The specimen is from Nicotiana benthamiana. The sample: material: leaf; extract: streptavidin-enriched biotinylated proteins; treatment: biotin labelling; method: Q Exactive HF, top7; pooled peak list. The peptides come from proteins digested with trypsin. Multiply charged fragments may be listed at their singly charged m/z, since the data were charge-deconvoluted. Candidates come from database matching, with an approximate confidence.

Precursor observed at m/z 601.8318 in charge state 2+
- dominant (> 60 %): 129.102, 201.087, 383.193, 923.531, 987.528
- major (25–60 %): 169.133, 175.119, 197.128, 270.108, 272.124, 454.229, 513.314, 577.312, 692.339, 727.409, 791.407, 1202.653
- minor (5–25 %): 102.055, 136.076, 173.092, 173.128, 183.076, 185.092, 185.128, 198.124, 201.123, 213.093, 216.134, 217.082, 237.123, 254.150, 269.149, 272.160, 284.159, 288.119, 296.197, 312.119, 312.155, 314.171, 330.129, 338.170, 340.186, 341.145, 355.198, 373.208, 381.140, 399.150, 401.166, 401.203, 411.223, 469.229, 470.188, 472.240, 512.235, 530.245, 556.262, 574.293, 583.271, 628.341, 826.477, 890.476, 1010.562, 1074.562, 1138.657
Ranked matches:
1. KSPVVDGVVM(ox)R [99%]
Formula: C51H91N15O16S | Calculated monoisotopic mass: 1201.6489 Da | Precursor error: +0.1 ppm | Intensity explained: 42% | Backbone bonds with an ion: 7 of 10 | Measured neutral mass: 1201.649 Da | Residues whose order the peaks leave open: G7-M10
Explained peaks:
m/z 175.12: y_1
m/z 577.31: y_5
m/z 692.34: y_6
m/z 791.41: y_7
m/z 890.48: y_8
m/z 987.53: y_9
m/z 1074.56: y_10
m/z 216.13: b_2
m/z 513.31: y_5-CH4SO
m/z 628.34: y_6-CH4SO
m/z 727.41: y_7-CH4SO
m/z 826.48: y_8-CH4SO
m/z 923.53: y_9-CH4SO
m/z 1010.56: y_10-CH4SO
m/z 198.12: b_2-H2O
m/z 1202.65: p
m/z 272.12: internal VDG
m/z 284.16: internal SPV
m/z 296.20: internal PVV
m/z 314.17: internal VVD
m/z 411.22: internal PVVD